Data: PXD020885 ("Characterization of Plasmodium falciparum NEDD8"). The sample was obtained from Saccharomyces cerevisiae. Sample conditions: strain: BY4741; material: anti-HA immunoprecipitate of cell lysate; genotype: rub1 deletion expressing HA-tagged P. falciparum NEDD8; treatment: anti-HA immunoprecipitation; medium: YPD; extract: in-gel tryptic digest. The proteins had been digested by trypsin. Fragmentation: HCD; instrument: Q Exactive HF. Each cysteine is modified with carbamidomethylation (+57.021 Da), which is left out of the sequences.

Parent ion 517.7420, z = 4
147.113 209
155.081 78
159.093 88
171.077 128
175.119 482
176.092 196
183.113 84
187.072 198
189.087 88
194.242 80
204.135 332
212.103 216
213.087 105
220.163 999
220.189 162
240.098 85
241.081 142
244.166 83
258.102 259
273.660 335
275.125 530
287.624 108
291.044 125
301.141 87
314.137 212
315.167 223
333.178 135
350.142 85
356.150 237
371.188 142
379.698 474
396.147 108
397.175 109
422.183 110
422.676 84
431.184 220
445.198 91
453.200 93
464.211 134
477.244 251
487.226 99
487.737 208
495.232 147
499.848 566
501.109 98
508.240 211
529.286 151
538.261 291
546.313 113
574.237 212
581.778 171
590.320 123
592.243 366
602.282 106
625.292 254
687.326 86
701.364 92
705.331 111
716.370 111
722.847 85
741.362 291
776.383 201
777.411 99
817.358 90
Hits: {"HHTSELNSSTSEPDSQRR": "confident"}
Modifications: none
Precursor error: +1.1 ppm
Organism: Saccharomyces cerevisiae
Measured neutral mass: 2066.939 Da
Stretches of unproven order: T3-E5, S11-E12, P13-D14, S15-R17
Fragment matches: 175.119 (y1), 546.313 (y4), 273.660 (y4++), 379.698 (y6++), 487.737 (y8++), 538.261 (y9++), 581.778 (y10++), 625.292 (y11++), 275.125 (b2), 592.243 (b5), 705.331 (b6), 529.286 (y4-NH3), 741.362 (y6-NH3), 371.188 (y6-NH3++), 445.198 (b4-H2O), 574.237 (b5-H2O), 287.624 (b5-H2O++), 687.326 (b6-H2O), 314.137 (internal SEP), 315.167 (internal LNS), 487.226 (internal DSQR)